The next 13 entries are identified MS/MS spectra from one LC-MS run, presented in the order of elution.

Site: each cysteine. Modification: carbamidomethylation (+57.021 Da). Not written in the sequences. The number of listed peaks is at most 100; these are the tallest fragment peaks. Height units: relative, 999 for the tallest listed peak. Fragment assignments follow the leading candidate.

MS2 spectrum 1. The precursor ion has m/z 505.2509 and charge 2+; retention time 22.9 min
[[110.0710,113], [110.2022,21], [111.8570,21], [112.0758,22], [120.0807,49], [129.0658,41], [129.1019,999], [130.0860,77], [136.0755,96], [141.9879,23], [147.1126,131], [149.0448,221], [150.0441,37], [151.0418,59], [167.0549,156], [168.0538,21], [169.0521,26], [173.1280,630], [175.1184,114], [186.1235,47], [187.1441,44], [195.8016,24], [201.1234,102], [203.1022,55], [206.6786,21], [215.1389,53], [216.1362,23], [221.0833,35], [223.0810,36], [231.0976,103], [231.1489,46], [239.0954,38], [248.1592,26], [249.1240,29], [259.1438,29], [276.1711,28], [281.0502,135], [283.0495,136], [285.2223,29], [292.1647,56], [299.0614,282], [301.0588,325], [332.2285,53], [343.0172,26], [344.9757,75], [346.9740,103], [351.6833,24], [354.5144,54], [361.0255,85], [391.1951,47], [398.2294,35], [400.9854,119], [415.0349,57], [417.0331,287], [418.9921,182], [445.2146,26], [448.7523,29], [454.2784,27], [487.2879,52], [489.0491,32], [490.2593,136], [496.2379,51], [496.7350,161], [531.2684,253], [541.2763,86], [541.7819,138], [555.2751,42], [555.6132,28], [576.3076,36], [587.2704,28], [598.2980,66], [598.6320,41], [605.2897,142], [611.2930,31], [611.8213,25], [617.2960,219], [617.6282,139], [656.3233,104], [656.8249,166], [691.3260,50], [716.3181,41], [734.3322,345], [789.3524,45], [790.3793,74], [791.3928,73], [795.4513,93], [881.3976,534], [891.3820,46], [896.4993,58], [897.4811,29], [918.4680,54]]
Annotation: 175.12 [y1 +R]; 391.20 [y3 +SE]; 490.26 [y4 +V]; 605.29 [y5 +D]; 734.33 [y6 +E]; 881.40 [y7 +F]; 276.17 [b2 +KF]; 587.27 [y5-H2O]; 716.32 [y6-H2O]; 259.14 [b2-NH3]; 496.24 [p-H2O 2+]; 496.74 [p-NH3 2+]; 120.08 [Imm-F]
Peptide call: KFEDVSER
Probability: 99%
Theoretical neutral mass: 1008.4876 Da; Intensity explained: 18%; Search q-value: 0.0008; Protein match: Glutathione synthetase (Gss, G3HAP7); Protein positions: 238-245; Measured neutral mass: 1008.487 Da; Order taken from the database: S6-E7

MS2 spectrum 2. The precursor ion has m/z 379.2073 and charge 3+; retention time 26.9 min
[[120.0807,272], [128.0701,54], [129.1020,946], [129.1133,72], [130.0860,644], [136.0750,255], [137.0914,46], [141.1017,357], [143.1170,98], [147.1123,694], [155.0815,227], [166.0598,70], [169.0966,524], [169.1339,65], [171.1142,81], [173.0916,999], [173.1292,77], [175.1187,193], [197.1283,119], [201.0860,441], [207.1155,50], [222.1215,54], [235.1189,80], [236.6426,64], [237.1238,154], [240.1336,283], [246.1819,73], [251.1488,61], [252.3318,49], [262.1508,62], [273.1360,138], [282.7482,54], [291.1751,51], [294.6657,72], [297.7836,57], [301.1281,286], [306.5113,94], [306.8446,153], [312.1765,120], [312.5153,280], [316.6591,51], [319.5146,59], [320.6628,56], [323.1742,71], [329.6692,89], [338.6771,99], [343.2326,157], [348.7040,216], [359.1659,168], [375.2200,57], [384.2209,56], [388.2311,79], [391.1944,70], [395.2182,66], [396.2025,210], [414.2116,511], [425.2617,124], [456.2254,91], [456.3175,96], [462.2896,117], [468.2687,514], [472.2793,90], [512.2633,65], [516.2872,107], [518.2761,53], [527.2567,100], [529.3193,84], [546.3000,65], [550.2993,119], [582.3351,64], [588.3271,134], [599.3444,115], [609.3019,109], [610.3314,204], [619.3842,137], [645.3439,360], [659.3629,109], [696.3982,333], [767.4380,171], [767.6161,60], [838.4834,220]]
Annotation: 147.11 [y1 +K]; 462.29 [y4 +TTL]; 599.34 [y5 +H]; 696.40 [y6 +P]; 348.70 [y6 2+]; 767.44 [y7 +A]; 384.22 [y7 2+]; 838.48 [y8 +A]; 468.27 [y9 2+ +P]; 312.52 [y9 3+]; 201.09 [b2 +AE]; 129.10 [y1-H2O]; 130.09 [y1-NH3]; 343.23 [y3-H2O]; 291.18 [y5-H2O 2+]; 375.22 [y7-H2O 2+]; 173.09 [a2]; 240.13 [int. PAA]; 550.30 [int. PHTTL]
Peptide call: AEPAAPHTTLK
Probability: 99%
Theoretical neutral mass: 1134.6033 Da; Intensity explained: 45%; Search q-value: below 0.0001; Measured neutral mass: 1134.600 Da; Order taken from the database: A1-E2, T8-L10

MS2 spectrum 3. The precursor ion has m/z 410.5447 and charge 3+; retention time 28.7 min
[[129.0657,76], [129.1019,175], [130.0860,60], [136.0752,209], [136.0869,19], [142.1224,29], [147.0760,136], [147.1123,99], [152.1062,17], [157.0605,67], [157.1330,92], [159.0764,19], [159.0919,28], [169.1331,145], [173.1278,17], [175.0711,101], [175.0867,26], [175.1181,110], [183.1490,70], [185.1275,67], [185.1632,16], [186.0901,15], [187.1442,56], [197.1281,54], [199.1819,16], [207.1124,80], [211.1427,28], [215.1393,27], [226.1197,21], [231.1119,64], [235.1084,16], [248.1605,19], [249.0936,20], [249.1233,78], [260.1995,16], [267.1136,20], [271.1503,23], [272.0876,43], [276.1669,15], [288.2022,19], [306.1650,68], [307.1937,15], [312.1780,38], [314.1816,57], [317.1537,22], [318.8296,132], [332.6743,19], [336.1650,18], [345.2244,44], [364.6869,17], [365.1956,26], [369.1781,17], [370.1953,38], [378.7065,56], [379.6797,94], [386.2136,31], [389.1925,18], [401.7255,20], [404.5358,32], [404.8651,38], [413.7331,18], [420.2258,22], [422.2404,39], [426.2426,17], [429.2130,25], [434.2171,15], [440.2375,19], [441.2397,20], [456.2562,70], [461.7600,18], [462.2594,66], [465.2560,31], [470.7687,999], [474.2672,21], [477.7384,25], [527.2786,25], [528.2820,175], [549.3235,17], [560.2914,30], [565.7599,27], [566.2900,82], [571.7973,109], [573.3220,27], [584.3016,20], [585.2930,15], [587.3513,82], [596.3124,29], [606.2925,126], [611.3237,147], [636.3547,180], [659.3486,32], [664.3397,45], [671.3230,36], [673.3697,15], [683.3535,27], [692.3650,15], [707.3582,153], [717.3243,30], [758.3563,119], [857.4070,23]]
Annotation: 175.12 [y1 +R]; 345.22 [y3 +LG]; 474.27 [y4 +E]; 422.24 [y7 2+ +NRV]; 470.77 [y8 2+ +P]; 314.18 [y8 3+]; 528.28 [y9 2+ +D]; 571.80 [y10 2+ +S]; 175.07 [b2 +SS]; 456.26 [y4-H2O]; 413.73 [y7-NH3 2+]; 461.76 [y8-H2O 2+]; 462.26 [y8-NH3 2+]; 157.06 [b2-H2O]; 272.09 [b3-H2O]; 147.08 [a2]; 404.87 [p-NH3 3+]; 596.31 [int. PNRVE]
Peptide call: SSDPNRVELGR
Probability: 99%
Theoretical neutral mass: 1228.6160 Da; Intensity explained: 36%; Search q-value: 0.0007; Protein match: Vacuolar protein sorting-associated protein 18 homolog (Vps18, G3ICK2); Protein positions: 84-94; Measured neutral mass: 1228.612 Da; Order taken from the database: N5-V7, L9-G10

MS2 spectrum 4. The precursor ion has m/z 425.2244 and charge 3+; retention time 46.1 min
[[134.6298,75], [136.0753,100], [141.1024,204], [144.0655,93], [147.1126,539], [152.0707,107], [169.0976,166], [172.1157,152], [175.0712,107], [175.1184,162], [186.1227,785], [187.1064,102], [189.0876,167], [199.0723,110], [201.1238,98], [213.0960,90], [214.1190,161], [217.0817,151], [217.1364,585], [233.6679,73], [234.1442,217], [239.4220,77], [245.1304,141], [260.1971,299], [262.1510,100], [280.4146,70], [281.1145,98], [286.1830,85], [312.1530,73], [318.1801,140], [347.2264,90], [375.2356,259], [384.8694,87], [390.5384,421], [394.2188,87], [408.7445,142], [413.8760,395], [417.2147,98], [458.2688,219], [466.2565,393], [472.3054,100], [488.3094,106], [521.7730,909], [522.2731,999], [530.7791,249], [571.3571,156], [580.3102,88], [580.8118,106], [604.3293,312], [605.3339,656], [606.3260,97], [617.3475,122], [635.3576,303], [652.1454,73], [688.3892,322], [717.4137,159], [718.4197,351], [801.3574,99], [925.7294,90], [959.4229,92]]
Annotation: 147.11 [y1 +K]; 260.20 [y2 +I]; 488.31 [y4 +EV]; 617.35 [y5 +E]; 688.39 [y6 +A]; 408.74 [y7 2+ +K]; 466.26 [y8 2+ +D]; 530.78 [y9 2+ +E]; 580.31 [y10 2+ +V]; 214.12 [b2 +NV]; 521.77 [y9-H2O 2+]; 522.27 [y9-NH3 2+]; 186.12 [a2]; 580.81 [y10 2+ M+1]
Peptide call: NVEDKAEEVIK
Probability: 99%
Theoretical neutral mass: 1272.6561 Da; Intensity explained: 40%; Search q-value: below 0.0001; Measured neutral mass: 1272.651 Da; Order taken from the database: E8-V9

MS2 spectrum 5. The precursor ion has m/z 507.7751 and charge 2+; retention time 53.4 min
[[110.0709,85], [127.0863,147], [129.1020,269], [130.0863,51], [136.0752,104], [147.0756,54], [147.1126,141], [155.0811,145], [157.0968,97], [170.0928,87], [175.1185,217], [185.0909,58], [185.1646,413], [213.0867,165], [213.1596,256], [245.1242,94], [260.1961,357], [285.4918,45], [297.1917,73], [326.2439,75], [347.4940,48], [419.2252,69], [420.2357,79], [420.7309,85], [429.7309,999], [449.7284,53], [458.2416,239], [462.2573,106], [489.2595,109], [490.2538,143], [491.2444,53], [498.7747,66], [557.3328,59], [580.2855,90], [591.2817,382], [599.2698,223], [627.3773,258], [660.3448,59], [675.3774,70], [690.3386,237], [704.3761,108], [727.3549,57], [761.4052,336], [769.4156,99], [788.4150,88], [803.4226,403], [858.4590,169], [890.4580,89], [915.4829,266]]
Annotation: 147.11 [y1 +K]; 260.20 [y2 +L]; 462.26 [y4 +SD]; 704.38 [y6 +LE]; 761.41 [y7 +G]; 858.46 [y8 +P]; 429.73 [y8 2+]; 915.48 [y9 +G]; 458.24 [y9 2+]; 157.10 [b2 +VG]; 130.09 [y1-NH3]; 420.73 [y8-H2O 2+]; 449.73 [y9-NH3 2+]; 129.10 [a2]; 498.77 [p-H2O 2+]; 127.09 [int. GP-CO]; 155.08 [int. GP]; 599.27 [int. PGLESD]
Peptide call: VGPGLESDLK
Probability: 99%
Theoretical neutral mass: 1013.5393 Da; Intensity explained: 48%; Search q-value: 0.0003; Measured neutral mass: 1013.536 Da; Order taken from the database: L5-E6, S7-D8

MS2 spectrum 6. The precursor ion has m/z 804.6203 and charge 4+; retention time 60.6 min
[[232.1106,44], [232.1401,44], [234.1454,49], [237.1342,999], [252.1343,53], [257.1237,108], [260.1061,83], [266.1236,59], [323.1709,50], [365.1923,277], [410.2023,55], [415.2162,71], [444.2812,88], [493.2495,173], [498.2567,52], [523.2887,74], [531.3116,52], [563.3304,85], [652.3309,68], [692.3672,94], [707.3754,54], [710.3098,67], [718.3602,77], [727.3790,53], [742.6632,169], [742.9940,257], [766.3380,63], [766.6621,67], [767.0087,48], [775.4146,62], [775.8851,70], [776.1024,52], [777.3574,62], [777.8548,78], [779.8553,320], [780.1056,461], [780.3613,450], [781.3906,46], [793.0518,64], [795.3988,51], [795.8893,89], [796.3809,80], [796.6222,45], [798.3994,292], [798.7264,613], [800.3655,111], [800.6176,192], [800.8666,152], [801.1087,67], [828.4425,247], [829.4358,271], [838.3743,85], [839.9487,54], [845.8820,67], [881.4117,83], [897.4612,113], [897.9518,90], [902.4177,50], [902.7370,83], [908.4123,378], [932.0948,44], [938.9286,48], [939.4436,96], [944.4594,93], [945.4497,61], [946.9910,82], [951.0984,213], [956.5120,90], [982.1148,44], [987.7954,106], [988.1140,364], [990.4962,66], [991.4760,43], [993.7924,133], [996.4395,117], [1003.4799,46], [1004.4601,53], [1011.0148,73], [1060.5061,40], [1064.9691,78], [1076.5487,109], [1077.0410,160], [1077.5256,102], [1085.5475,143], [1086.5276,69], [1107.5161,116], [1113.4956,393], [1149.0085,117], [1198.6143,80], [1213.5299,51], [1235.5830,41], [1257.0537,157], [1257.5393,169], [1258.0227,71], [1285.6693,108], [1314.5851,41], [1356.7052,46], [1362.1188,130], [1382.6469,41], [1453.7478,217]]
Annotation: 232.14 [y2 +GR]; 563.33 [y5 +AFL]; 692.37 [y6 +E]; 829.44 [y7 +H]; 415.22 [y7 2+]; 944.46 [y8 +D]; 1107.52 [y9 +Y]; 1235.58 [y10 +Q]; 1382.65 [y11 +F]; 777.36 [y13 2+ +GN]; 845.88 [y14 2+ +H]; 881.41 [y15 2+ +A]; 938.93 [y16 2+ +D]; 996.44 [y17 2+ +D]; 1064.97 [y18 2+ +H]; 710.31 [y18 3+]; 1113.50 [y19 2+ +P]; 742.66 [y19 3+]; 1149.01 [y20 2+ +A]; 766.34 [y20 3+]; 1213.53 [y21 2+ +E]; 1257.05 [y22 2+ +S]; 838.37 [y22 3+]; 1362.12 [y24 2+ +PL]; 908.41 [y24 3+]; 932.09 [y25 3+ +A]; 951.10 [y26 3+ +G]; 993.79 [y27 3+ +Q]; 779.86 [y28 4+ +H]; 237.13 [b2 +VH]; 365.19 [b3 +Q]; 493.25 [b5 +GA]; 990.50 [b10]; 800.37 [p-NH3 4+]; 257.12 [int. QGA]; 266.12 [int. AHG]; 498.26 [int. PLSEA]; 742.99 [y19 3+ M+1]; 777.85 [y13 2+ M+1]; 780.11 [y28 4+ M+1]; 780.36 [y28 4+ M+2]; 800.62 [p-NH3 4+ M+1]; 800.87 [p-NH3 4+ M+2]
Peptide call: VHQGAPLSEAPHDDAHGNFQYDHEAFLGR
Probability: 99%
Theoretical neutral mass: 3214.4605 Da; Intensity explained: 56%; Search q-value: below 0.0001; Measured neutral mass: 3214.452 Da; Order taken from the database: P6-L7, G17-N18, A25-L27, G28-R29

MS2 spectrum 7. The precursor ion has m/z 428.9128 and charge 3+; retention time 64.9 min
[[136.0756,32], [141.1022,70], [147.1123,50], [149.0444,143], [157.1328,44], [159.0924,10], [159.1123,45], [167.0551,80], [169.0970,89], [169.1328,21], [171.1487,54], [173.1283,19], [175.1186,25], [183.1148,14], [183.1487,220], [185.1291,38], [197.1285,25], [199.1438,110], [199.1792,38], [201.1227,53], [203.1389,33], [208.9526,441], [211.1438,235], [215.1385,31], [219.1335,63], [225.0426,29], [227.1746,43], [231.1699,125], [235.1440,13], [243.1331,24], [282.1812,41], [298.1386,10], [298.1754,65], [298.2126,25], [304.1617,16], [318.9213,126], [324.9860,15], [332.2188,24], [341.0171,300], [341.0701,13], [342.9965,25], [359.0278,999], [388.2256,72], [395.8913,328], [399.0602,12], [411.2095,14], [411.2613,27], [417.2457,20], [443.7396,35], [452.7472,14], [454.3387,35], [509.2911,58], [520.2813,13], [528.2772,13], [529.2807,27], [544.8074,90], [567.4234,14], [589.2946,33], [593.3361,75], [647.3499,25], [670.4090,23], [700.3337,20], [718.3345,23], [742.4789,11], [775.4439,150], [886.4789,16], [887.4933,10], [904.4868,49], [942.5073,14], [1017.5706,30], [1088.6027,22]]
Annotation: 147.11 [y1 +K]; 775.44 [y6]; 388.23 [y6 2+]; 904.49 [y7 +E]; 452.75 [y7 2+]; 1017.57 [y8 +L]; 509.29 [y8 2+]; 1088.60 [y9 +A]; 544.81 [y9 2+]; 593.34 [y10 2+ +P]; 395.89 [y10 3+]; 197.13 [b2 +VP]; 886.48 [y7-H2O]; 443.74 [y7-H2O 2+]; 169.13 [a2]
Peptide call: VPALEPFRVEK
Probability: 90%
Theoretical neutral mass: 1283.7238 Da; Intensity explained: 20%; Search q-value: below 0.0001; Measured neutral mass: 1283.717 Da; Order taken from the database: P6-E10

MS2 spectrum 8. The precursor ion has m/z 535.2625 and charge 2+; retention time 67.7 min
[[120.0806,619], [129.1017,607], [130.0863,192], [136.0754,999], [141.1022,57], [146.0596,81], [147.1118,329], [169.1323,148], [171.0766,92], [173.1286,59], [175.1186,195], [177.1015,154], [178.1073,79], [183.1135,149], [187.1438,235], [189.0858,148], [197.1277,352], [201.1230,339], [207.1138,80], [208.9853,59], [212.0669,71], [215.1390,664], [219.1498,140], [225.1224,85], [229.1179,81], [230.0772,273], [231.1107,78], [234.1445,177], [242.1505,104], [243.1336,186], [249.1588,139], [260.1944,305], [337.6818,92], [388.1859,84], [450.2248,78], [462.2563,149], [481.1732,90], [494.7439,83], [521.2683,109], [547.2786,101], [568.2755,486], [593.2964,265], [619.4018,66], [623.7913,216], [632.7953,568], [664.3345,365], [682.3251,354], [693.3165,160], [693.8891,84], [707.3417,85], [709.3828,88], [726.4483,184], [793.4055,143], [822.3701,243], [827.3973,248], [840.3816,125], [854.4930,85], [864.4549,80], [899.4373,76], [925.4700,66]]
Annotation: 147.11 [y1 +K]; 234.14 [y2 +S]; 462.26 [y4 +DI]; 593.30 [y5 +M]; 664.33 [y6 +A]; 827.40 [y7 +Y]; 243.13 [b2 +EL]; 129.10 [y1-H2O]; 130.09 [y1-NH3]; 225.12 [b2-H2O]; 388.19 [b3-H2O]; 215.14 [a2]; 481.17 [int. YAMD]; 136.08 [Imm-Y]
Peptide call: ELYAMDISK
Probability: 99%
Theoretical neutral mass: 1068.5161 Da; Intensity explained: 37%; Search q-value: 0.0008; Measured neutral mass: 1068.510 Da; Order taken from the database: E1-L2, D6-I7

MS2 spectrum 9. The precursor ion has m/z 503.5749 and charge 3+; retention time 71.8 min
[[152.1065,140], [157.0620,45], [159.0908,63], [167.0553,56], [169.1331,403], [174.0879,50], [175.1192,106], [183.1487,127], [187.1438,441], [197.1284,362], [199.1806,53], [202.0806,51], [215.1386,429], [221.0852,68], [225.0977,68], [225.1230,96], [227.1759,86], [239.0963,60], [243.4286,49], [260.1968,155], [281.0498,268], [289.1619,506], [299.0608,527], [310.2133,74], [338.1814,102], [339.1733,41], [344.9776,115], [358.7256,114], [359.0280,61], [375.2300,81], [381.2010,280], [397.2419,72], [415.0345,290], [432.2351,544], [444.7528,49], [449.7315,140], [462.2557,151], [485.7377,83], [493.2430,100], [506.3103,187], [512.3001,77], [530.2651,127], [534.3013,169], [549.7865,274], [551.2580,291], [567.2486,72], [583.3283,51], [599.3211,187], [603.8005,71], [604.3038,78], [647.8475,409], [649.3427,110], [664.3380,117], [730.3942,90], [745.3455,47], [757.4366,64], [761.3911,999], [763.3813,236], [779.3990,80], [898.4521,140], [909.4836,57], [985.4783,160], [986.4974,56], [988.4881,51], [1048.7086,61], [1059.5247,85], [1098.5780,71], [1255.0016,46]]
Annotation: 175.12 [y1 +R]; 375.23 [y3 +SI]; 512.30 [y4 +H]; 583.33 [y5 +A]; 730.39 [y6 +F]; 988.49 [y8 +EE]; 1059.52 [y9 +A]; 530.27 [y9 2+]; 603.80 [y10 2+ +F]; 202.08 [b2 +NS]; 485.74 [y8-H2O 2+]; 174.09 [a2]; 604.30 [y10 2+ M+1]
Peptide call: NSTFAEEFAHSIR
Probability: 90%
Theoretical neutral mass: 1507.7056 Da; Intensity explained: 9%; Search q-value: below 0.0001; Measured neutral mass: 1507.703 Da; Order taken from the database: N1-S2, S11-I12
Probable second peptide in the scan: LTPVLSHPIFDNR (3+), giving 215.14 [b2]; 289.16 [y2]; 551.26 [y4]; 664.34 [y5]; 761.39 [y6]; 898.45 [y7]

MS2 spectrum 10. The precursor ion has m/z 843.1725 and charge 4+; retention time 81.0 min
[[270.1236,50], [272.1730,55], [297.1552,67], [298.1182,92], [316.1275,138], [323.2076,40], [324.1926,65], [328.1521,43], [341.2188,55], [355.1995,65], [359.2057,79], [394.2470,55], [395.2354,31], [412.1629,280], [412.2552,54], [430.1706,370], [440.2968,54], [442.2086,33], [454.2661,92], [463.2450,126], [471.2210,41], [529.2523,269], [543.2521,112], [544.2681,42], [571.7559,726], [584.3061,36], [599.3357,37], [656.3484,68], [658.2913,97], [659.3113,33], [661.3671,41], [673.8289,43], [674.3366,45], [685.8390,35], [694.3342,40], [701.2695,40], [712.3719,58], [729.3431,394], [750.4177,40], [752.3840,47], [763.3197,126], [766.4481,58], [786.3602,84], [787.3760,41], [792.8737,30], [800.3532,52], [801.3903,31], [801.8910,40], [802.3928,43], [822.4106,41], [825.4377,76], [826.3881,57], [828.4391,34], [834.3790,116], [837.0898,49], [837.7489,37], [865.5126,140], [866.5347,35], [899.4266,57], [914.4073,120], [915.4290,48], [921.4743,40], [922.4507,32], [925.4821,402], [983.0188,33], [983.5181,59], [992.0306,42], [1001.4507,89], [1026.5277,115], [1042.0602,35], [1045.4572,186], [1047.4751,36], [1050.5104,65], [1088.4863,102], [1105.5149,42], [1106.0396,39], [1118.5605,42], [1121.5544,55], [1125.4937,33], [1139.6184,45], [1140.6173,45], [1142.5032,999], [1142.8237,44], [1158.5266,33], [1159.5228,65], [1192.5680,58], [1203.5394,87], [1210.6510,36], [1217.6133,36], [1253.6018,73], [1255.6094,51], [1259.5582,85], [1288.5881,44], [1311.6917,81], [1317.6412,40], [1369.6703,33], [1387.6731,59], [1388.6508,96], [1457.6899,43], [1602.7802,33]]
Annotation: 272.17 [y2 +PR]; 529.25 [y4 +PC]; 658.29 [y5 +E]; 786.36 [y6 +Q]; 914.41 [y8 +AG]; 1001.45 [y9 +S]; 1088.49 [y10 +S]; 1159.52 [y11 +A]; 1387.67 [y27 2+]; 341.22 [b3 +QVL]; 412.26 [b4 +A]; 766.45 [b8]; 865.51 [b9 +V]; 992.03 [b20 2+]; 1142.50 [y11-NH3]; 571.76 [y11-NH3 2+]; 1047.48 [y20-H2O 2+]; 323.21 [b3-H2O]; 324.19 [b3-NH3]; 394.25 [b4-H2O]; 395.24 [b4-NH3]; 983.02 [b20-H2O 2+]; 983.52 [b20-NH3 2+]; 297.16 [int. PQA]; 355.20 [int. KPE]; 454.27 [int. PSGLV]
Peptide call: QVLAPSGLVPQAPPKPEDSAVEASSAGQEPCPR
Probability: 90%
Theoretical neutral mass: 3368.6671 Da; Intensity explained: 40%; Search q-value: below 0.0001; Protein match: Kelch domain containing 4 (Klhdc4, G3GRV0); Protein positions: 400-432; Measured neutral mass: 3368.661 Da; Order taken from the database: Q1-L3, P5-S6, G7-L8, P10-A20, V21-E22, A26-G27, P30-C31, P32-R33
Probable second peptide in the scan: KEELVSSEDDALALTPGNQGLPSR (3+), giving 359.21 [y3]; 599.34 [b5]; 925.48 [y9]; 1026.53 [y10]; 1139.62 [y11]; 1203.54 [b11]; 1210.65 [y12]

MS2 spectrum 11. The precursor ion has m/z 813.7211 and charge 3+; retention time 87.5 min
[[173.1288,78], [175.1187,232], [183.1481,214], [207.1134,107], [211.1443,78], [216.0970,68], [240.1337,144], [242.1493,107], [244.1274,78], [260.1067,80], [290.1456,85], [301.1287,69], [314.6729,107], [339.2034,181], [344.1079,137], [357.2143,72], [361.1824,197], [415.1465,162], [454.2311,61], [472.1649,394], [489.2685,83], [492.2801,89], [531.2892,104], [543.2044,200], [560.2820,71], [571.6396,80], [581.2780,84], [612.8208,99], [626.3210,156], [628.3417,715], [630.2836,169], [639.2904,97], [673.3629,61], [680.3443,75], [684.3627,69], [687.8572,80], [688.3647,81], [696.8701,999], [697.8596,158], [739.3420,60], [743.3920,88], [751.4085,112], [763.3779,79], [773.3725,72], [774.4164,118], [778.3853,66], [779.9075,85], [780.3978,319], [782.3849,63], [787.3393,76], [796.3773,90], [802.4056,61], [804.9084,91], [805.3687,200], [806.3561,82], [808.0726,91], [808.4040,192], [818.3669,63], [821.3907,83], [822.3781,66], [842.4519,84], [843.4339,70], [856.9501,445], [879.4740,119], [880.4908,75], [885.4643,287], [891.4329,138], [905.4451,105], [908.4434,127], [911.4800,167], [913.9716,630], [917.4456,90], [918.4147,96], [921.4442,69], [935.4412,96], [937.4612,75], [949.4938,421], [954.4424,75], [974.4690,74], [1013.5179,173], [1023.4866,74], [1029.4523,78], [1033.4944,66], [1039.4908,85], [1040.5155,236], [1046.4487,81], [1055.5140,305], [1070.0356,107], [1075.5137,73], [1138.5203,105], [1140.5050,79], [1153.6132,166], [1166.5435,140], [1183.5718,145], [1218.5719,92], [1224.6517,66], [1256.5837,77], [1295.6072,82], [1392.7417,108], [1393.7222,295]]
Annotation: 489.27 [y4]; 780.40 [y6 +YQ]; 908.44 [y7 +Q]; 1055.51 [y8 +F]; 1183.57 [y9 +Q]; 1393.72 [y11 +PI]; 918.41 [b8]; 1046.45 [b9 +Q]; 1256.58 [b11 +PI]; 357.21 [y3-NH3]; 891.43 [y7-NH3]; 1166.54 [y9-NH3]; 688.36 [y11-H2O 2+]; 974.47 [y16-NH3 2+]
Peptide call: MTQNDSQLQPIQFQYQDNIK
Probability: 90%
Theoretical neutral mass: 2438.1536 Da; Intensity explained: 14%; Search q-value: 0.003; Measured neutral mass: 2438.141 Da; Order taken from the database: M1-L8, P10-I11, Y15-Q16, D17-K20

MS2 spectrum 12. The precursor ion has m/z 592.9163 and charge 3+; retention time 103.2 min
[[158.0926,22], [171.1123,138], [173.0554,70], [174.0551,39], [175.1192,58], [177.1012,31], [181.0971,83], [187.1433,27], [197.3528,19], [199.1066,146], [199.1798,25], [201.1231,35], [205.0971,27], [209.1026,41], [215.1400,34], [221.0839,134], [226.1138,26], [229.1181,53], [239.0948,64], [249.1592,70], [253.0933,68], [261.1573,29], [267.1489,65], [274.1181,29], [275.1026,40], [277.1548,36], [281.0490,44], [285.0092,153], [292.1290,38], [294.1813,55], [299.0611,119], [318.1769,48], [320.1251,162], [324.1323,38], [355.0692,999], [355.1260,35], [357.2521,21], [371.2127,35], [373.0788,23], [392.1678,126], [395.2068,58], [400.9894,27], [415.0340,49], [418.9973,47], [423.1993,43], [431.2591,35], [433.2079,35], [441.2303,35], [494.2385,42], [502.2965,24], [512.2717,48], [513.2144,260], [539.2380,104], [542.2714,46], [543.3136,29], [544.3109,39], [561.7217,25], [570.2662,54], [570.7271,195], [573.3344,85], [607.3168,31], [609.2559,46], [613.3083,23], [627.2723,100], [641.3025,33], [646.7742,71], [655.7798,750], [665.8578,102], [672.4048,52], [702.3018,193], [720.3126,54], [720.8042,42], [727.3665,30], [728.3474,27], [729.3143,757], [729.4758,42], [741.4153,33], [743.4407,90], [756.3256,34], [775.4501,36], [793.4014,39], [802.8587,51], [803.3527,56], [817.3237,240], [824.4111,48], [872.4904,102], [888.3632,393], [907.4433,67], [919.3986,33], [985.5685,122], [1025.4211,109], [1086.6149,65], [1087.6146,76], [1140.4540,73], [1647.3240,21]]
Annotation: 175.12 [y1 +R]; 392.17 [y3 +GC]; 539.24 [y4 +F]; 702.30 [y5 +Y]; 817.32 [y6 +D]; 888.36 [y7 +A]; 1025.42 [y8 +H]; 513.21 [y8 2+]; 1140.45 [y9 +D]; 570.73 [y9 2+]; 627.27 [y10 2+ +L]; 655.78 [y11 2+ +G]; 729.31 [y12 2+ +F]; 802.86 [y13 2+ +F]; 173.06 [b2 +DG]; 320.13 [b3 +F]; 158.09 [y1-NH3]; 561.72 [y9-H2O 2+]; 646.77 [y11-H2O 2+]; 720.31 [y12-H2O 2+]; 720.80 [y12-NH3 2+]; 292.13 [a3]; 171.11 [int. GL]; 177.10 [int. GF-CO]; 201.12 [int. LD-CO]; 205.10 [int. GF]; 209.10 [int. HA]; 229.12 [int. LD]; 253.09 [int. DH]; 423.20 [int. GLDH]; 433.21 [int. FGLD]
Peptide call: DGFFGLDHADYFGCR
Probability: 99%
Theoretical neutral mass: 1775.7362 Da; Intensity explained: 51%; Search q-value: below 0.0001; Measured neutral mass: 1775.727 Da; Order taken from the database: D1-G2, G13-C14

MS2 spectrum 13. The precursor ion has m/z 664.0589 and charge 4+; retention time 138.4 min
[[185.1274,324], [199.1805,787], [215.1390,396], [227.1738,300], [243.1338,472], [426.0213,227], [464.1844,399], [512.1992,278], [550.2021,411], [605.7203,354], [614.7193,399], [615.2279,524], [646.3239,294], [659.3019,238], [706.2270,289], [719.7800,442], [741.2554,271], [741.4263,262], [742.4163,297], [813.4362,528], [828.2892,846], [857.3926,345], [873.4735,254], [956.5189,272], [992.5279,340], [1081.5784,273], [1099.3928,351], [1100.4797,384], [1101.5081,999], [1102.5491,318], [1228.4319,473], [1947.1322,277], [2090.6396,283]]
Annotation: 741.26 [y5]; 828.29 [y6 +S]; 464.18 [y7 2+ +V]; 1099.39 [y9 +GD]; 550.20 [y9 2+]; 1228.43 [y10 +E]; 614.72 [y10 2+]; 185.13 [b2 +AI]; 956.52 [b9]; 605.72 [y10-H2O 2+]; 719.78 [y12-NH3 2+]
Peptide call: AIIEEMLGVLEQVEGDVSCCHQH
Probability: 90%
Theoretical neutral mass: 2652.1982 Da; Intensity explained: 35%; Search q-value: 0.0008; Measured neutral mass: 2652.206 Da; Order taken from the database: A1-I2, I3-V9, L10-V13, G15-D16, C19-H23

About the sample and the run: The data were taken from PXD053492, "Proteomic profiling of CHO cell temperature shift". Derived from Cricetulus griseus. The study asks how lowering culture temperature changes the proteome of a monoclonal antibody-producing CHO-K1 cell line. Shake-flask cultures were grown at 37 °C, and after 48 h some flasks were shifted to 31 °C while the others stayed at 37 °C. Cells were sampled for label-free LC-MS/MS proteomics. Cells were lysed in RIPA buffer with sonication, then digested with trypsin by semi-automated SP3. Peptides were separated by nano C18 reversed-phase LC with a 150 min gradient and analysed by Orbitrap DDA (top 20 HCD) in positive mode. Sample details: strain: CHO-K1 (monoclonal antibody producing); material: cells; medium: SFM-II; treatment: 37 °C (no shift). Enzyme used for proteolysis: trypsin. The mass spectrometer used was Orbitrap Eclipse, with HCD as the fragmentation method.